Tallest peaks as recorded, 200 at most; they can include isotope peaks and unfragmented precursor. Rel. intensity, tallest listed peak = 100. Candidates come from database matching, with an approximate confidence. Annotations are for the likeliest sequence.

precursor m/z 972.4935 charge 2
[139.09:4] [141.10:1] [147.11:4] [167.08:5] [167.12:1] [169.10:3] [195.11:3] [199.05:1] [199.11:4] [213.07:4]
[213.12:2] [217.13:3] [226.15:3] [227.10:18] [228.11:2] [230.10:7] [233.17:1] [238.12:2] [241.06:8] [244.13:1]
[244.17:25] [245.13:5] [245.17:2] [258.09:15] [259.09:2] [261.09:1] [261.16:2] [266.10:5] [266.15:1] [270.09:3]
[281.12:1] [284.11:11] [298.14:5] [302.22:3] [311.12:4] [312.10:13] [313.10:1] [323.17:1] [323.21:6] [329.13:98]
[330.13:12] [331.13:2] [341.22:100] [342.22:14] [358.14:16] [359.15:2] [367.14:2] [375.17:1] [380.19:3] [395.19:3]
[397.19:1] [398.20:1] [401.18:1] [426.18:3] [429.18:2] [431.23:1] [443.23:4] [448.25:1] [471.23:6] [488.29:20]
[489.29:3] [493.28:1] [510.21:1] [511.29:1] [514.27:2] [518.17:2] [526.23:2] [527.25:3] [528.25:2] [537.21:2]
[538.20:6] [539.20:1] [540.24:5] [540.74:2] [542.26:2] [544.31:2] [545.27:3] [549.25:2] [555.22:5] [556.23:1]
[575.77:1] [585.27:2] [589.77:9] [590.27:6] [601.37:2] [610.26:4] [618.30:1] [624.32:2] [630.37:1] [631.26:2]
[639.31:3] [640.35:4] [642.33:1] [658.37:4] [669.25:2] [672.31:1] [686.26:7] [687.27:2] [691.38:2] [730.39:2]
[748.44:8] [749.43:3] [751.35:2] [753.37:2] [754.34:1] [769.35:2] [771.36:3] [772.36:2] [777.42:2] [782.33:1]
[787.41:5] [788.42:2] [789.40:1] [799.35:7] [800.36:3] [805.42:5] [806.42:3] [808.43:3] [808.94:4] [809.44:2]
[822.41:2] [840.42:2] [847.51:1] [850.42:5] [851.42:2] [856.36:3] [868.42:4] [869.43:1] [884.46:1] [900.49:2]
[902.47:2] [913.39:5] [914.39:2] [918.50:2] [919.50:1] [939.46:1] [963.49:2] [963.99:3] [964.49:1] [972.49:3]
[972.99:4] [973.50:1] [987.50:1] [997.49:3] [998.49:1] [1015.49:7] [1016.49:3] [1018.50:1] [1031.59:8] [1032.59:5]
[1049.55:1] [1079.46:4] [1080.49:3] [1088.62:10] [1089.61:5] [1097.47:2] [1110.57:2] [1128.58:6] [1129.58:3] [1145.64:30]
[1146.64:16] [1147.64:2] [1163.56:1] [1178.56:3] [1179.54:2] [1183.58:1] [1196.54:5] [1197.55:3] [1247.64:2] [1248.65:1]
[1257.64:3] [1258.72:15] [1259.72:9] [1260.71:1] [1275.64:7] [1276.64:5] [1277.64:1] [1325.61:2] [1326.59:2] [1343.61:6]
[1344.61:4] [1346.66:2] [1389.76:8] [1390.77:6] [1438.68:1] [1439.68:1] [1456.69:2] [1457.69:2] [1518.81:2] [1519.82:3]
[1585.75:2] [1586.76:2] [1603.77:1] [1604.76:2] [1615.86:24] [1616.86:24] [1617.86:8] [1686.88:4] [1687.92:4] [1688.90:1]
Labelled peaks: 147.11 y1 +K, 244.17 y2 +P, 341.22 y3 +P, 488.29 y4 +F, 601.37 y5 +I, 748.44 y6 +F, 847.51 y7 +V, 1031.59 y9 +PS, 1088.62 y10 +G, 1145.64 y11 +G, 1258.72 y12 +L, 1389.76 y13 +M, 1518.81 y14 +E, 1615.86 y15 +P, 808.43 y15^2+, 1686.88 y16 +A, 258.09 b2 +C(+57.02)P, 329.13 b3 +A, 426.18 b4 +P, 555.22 b5 +E, 686.26 b6 +M, 799.35 b7 +L, 856.36 b8 +G, 913.39 b9 +G, 1097.47 b11 +PS, 1196.54 b12 +V, 1343.61 b13 +F, 1456.69 b14 +I, 1603.77 b15 +F, 226.15 y2-H2O, 323.21 y3-H2O, 311.12 b3-H2O, 537.21 b5-H2O, 1079.46 b11-H2O, 1325.61 b13-H2O, 1438.68 b14-H2O, 1585.75 b15-H2O, 230.10 a2, 963.49 precursor-H2O^2+, 963.99 precursor-NH3^2+, 972.49 precursor^2+, 141.10 internal PA-CO, 167.12 internal PP-CO, 169.10 internal PA, 195.11 internal PP, 199.11 internal PE-CO, 217.13 internal FP-CO, 227.10 internal PE, 233.17 internal FI-CO, 245.13 internal FP, 261.09 internal EM, 261.16 internal FI, 266.15 internal PAP, 298.14 internal APE, 358.14 internal PEM, 395.19 internal PAPE, 429.18 internal APEM, 431.23 internal PSVF, 471.23 internal PEML, 526.23 internal PAPEM, 528.25 internal PEMLG, 544.31 internal PSVFI, 585.27 internal PEMLGG, 639.31 internal PAPEML, 691.38 internal PSVFIF, 228.11 internal PE 13C, 245.17 y2 13C, 259.09 b2 13C, 330.13 b3 13C, 342.22 y3 13C, 359.15 internal PEM 13C, 489.29 y4 13C, 556.23 b5 13C, 800.36 b7 13C, 808.94 y15^2+ 13C, 809.44 y15^2+ 13C2, 914.39 b9 13C, 964.49 precursor-NH3^2+ 13C, 972.99 precursor^2+ 13C, 973.50 precursor^2+ 13C2, 1032.59 y9 13C, 1089.61 y10 13C, 1146.64 y11 13C, 1147.64 y11 13C2, 1197.55 b12 13C, 1259.72 y12 13C, 1344.61 b13 13C, 1390.77 y13 13C, 1439.68 b14-H2O 13C, 1457.69 b14 13C, 1519.82 y14 13C, 1586.76 b15-H2O 13C, 1604.76 b15 13C, 1616.86 y15 13C, 1617.86 y15 13C2
Best hit: C(+57.02)PAPEMLGGPSVFIFPPK
Reliability: 99%
Modifications: carbamidomethylation on C1
Elemental formula: C91H138N20O23S2
Monoisotopic mass: 1942.9685 Da
Mass error: +2.0 ppm
Explained intensity: 71%
Bonds covered: 15 of 17
Neutral mass: 1942.972 Da

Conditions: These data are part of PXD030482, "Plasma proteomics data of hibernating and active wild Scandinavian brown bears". The sample is from Ursus arctos arctos. EDTA plasma denatured with deoxycholate, reduced, alkylated, 50K MWCO filtration, permeate trypsin digested, StageTip desalted; nanoLC (C18, 60 min gradient) Q Exactive HF, data-dependent top-20 HCD, positive mode. Sample details: material: blood plasma (EDTA); extract: 50K MWCO filter permeate. Cleavage enzyme: trypsin. Fragmentation was carried out by HCD, with Q Exactive HF as the instrument.